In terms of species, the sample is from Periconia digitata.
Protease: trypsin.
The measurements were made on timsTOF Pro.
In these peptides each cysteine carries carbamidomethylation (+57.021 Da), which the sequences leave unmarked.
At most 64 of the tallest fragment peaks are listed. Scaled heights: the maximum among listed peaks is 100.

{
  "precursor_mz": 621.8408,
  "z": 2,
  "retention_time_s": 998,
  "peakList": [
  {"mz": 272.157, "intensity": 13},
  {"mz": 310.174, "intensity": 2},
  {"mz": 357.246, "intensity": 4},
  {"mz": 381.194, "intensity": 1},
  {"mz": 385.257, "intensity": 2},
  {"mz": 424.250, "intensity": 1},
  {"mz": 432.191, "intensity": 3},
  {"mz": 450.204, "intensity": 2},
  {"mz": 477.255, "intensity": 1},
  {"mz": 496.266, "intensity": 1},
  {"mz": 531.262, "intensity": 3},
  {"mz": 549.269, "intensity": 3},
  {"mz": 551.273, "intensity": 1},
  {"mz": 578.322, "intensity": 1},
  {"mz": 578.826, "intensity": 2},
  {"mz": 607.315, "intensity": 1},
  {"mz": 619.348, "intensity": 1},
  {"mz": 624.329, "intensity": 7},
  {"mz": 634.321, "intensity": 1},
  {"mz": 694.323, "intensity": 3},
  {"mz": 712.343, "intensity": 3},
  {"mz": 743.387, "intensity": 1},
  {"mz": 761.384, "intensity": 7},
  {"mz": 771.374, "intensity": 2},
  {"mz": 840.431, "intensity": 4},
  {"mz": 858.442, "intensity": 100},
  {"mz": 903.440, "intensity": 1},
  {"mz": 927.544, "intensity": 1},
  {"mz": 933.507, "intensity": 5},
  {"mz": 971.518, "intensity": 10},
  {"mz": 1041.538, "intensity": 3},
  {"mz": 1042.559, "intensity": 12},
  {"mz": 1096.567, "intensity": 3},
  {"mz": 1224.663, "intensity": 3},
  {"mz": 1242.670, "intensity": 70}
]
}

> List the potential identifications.
SLALPHQSVYK - 99%

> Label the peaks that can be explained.
b3 272.16
y2 310.17
y6++ 381.19
int PHQS 450.20
y8-H2O++ 477.26
y4 496.27
int PHQSV 549.27
y10++ 578.32
b6 619.35
y5 624.33
y6 761.38
y7-H2O 840.43
y7 858.44
b9 933.51
y8 971.52
y9 1042.56
b10 1096.57
prec 1242.67

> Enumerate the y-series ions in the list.
y2, y4, y5, y6, y7, y8, y9 and y10.

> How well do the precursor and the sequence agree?
The expected m/z is 621.8457, making the error -7.9 ppm.

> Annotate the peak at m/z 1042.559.
m/z 1042.559 is labelled y9, which refers to the last 9 residues (ALPHQSVYK), charge 1+.

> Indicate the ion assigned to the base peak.
m/z 858.442 is labelled y7, which refers to the last 7 residues (PHQSVYK), charge 1+.